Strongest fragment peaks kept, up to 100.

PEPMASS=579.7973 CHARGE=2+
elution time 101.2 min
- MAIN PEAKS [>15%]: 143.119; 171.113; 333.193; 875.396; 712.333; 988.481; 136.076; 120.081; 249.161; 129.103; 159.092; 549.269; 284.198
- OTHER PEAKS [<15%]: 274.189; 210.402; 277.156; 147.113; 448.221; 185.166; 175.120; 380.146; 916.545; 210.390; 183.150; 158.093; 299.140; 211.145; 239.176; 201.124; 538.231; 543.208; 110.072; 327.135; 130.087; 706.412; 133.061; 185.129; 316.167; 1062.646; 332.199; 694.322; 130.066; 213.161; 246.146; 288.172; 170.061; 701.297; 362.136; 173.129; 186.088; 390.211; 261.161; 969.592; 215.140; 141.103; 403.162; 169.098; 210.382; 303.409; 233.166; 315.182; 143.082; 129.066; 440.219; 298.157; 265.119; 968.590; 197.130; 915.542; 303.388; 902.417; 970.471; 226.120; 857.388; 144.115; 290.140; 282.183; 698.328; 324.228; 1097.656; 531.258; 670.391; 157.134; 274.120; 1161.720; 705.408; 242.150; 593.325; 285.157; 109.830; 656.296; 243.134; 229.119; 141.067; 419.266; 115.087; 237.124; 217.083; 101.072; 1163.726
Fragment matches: 143.12 a2 | 171.11 b2 | 333.19 y2 | 875.40 y6 | 712.33 y5 | 988.48 y7 | 136.08 imm Y | 249.16 LY-CO internal | 129.10 y1-H2O | 159.09 imm W | 549.27 y4 | 284.20 b3 | 277.16 LY internal | 147.11 y1 | 448.22 y3 | 185.17 VL-CO internal | 380.15 YTD internal | 299.14 YY-CO internal | 543.21 YYTD internal | 327.14 YY internal | 130.09 y1-NH3 | 316.17 y2-NH3 | 694.32 y5-H2O | 213.16 VL internal | 362.14 YTD-H2O internal | 403.16 TDW internal | 315.18 y2-H2O | 440.22 LYY internal | 265.12 YT internal | 970.47 y7-H2O | 857.39 y6-H2O | 531.26 y4-H2O | 237.12 YT-CO internal | 217.08 TD internal
Likeliest peptide: AVLYYTDWK
Chance of being right: 99%
Molecular formula: C57H79N11O15 | Monoisotopic mass: 1157.5757 Da | Precursor mass error: +3.7 ppm | Matched intensity: 68% | Backbone bonds with an ion: 7 of 8 | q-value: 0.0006 | Source protein: GEO11443p1 (UQCR-6.4, Q500Y7) | Position in protein: 32-40 | Taxon: Drosophila melanogaster | Neutral mass: 1157.580 Da | Cleavage: one end was not made by the enzyme | Order taken from the database: A1-V2

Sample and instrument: Sample species: Drosophila melanogaster. Cleaved with trypsin. MS/MS fragmentation: HCD.